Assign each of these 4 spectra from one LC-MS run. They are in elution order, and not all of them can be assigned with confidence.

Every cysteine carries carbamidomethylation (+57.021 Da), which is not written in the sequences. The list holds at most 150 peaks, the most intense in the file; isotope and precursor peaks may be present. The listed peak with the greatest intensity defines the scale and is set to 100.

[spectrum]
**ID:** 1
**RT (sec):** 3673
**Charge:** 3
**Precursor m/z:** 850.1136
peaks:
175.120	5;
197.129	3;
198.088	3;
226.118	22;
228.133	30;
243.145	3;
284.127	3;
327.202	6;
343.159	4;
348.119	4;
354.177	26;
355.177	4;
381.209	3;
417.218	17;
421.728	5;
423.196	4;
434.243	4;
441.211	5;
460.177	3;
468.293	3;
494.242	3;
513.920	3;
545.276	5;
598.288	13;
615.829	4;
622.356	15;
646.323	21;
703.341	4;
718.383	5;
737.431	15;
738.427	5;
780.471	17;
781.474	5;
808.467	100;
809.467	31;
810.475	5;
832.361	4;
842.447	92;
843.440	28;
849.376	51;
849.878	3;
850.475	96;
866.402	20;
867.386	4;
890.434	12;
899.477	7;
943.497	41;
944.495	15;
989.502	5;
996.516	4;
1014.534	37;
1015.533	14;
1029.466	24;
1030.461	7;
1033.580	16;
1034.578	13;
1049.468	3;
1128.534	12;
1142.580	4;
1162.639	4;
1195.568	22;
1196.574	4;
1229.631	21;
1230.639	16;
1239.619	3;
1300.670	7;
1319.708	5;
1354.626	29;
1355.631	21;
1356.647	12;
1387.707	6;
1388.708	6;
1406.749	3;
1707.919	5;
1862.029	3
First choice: unassigned

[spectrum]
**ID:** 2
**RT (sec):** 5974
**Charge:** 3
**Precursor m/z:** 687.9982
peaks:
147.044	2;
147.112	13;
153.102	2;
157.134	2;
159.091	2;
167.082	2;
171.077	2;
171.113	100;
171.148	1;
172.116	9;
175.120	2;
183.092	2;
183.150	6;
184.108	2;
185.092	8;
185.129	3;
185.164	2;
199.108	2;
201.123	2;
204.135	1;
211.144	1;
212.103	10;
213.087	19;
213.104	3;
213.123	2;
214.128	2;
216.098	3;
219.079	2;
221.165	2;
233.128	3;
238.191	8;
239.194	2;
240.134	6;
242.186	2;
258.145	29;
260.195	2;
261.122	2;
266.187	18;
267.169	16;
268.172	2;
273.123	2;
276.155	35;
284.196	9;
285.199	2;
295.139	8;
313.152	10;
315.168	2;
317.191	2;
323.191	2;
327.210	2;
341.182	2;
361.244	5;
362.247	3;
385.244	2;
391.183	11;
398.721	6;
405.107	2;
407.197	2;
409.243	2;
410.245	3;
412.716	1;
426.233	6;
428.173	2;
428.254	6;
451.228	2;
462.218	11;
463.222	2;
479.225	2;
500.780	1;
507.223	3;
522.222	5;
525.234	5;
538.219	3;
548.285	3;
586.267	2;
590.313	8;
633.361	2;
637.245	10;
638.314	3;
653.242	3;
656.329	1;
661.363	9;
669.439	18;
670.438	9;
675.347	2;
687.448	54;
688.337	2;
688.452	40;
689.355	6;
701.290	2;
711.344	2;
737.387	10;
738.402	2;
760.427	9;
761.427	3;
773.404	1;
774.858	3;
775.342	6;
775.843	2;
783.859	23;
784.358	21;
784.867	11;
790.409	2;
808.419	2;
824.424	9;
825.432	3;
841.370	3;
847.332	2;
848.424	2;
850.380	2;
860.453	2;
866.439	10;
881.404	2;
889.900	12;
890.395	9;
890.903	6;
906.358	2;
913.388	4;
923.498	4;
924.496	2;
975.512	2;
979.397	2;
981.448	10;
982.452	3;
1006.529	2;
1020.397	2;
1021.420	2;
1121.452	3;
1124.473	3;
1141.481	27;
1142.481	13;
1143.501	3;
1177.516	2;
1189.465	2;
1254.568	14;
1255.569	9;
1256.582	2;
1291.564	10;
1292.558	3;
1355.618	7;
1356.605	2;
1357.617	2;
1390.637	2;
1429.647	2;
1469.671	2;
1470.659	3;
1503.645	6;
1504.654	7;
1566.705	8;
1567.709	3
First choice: none found

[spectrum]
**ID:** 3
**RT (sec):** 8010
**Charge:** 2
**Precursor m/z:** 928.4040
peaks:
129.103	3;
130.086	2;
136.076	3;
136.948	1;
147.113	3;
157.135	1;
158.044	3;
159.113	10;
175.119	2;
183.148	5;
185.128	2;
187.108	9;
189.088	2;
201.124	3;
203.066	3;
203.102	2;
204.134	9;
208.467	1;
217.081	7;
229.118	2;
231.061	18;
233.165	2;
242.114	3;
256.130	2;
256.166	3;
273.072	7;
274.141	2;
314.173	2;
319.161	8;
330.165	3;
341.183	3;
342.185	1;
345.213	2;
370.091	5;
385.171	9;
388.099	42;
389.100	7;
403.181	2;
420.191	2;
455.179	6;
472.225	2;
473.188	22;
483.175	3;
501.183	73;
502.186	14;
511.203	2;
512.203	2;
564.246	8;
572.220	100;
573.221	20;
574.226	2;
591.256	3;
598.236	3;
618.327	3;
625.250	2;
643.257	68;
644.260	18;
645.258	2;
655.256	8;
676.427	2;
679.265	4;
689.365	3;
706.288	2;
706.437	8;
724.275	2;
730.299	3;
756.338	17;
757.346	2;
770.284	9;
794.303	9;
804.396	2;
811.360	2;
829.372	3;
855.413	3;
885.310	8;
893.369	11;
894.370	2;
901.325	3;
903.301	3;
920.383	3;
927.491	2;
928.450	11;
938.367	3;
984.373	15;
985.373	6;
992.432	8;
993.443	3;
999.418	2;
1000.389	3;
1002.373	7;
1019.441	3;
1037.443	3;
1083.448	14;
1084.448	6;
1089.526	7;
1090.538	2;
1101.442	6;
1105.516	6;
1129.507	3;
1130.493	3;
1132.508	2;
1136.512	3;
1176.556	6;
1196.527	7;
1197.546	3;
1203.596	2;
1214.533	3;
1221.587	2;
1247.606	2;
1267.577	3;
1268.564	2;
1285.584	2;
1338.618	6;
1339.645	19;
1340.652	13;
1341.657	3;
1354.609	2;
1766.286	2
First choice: none found

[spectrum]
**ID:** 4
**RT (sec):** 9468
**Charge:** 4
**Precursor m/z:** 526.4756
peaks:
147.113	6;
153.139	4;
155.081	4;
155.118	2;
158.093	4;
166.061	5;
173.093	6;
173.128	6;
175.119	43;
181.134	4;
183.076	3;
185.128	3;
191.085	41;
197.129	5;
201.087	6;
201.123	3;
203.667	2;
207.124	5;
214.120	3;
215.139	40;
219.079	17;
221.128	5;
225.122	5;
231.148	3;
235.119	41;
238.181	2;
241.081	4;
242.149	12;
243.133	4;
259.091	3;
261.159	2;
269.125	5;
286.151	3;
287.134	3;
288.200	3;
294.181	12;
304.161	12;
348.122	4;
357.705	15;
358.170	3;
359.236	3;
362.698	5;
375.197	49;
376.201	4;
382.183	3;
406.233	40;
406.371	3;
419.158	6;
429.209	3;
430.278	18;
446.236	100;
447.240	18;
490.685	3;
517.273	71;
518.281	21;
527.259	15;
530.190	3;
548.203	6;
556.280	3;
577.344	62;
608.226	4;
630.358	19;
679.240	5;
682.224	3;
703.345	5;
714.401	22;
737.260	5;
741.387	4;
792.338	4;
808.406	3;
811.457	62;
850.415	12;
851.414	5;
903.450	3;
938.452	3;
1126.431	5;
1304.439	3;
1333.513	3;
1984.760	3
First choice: no reliable match

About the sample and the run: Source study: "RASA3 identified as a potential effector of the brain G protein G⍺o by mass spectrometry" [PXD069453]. Sampled organism(s): Mus musculus. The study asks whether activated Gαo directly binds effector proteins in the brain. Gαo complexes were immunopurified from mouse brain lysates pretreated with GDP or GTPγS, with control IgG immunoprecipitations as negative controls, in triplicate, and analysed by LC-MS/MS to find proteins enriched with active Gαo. Recorded for this sample: material: whole brain lysate immunoprecipitate; treatment: control IgG IP; extract: gel plug in-gel tryptic digest. Proteins were cut into peptides with trypsin. Instrument used: Q Exactive Plus. Fragmentation used: HCD.